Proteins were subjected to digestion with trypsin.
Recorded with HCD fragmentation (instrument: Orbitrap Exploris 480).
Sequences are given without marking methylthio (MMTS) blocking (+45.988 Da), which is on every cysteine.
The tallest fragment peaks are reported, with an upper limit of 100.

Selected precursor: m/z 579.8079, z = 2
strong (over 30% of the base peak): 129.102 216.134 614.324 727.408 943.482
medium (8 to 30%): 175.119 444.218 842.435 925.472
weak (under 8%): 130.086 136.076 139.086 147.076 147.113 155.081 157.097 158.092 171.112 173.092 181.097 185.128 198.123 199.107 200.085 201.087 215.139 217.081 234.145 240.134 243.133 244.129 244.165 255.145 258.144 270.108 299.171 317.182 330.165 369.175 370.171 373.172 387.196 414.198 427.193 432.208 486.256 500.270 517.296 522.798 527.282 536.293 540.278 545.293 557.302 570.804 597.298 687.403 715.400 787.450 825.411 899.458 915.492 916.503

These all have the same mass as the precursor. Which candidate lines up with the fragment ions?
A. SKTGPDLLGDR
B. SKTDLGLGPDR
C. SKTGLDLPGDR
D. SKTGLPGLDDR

The answer is B.

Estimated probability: 0.99
Labelled peaks: 155.081 [int(GP)], 158.092 [y1-NH3], 171.112 [int(LG)], 175.119 [y1], 198.123 [b2-H2O], 199.107 [b2-NH3], 216.134 [b2], 217.081 [int(TD)], 270.108 [int(GPD)], 299.171 [b3-H2O], 317.182 [b3], 330.165 [int(TDL)], 370.171 [y3-NH3], 387.196 [y3], 414.198 [b4-H2O], 427.193 [y4-NH3], 432.208 [b4], 444.218 [y4], 517.296 [a5], 527.282 [b5-H2O], 536.293 [y10 2+], 540.278 [y5-NH3], 545.293 [b5], 557.302 [y5], 570.804 [p-H2O 2+], 597.298 [y6-NH3], 614.324 [y6], 687.403 [a7], 715.400 [b7], 727.408 [y7], 825.411 [y8-NH3], 842.435 [y8], 925.472 [y9-H2O], 943.482 [y9]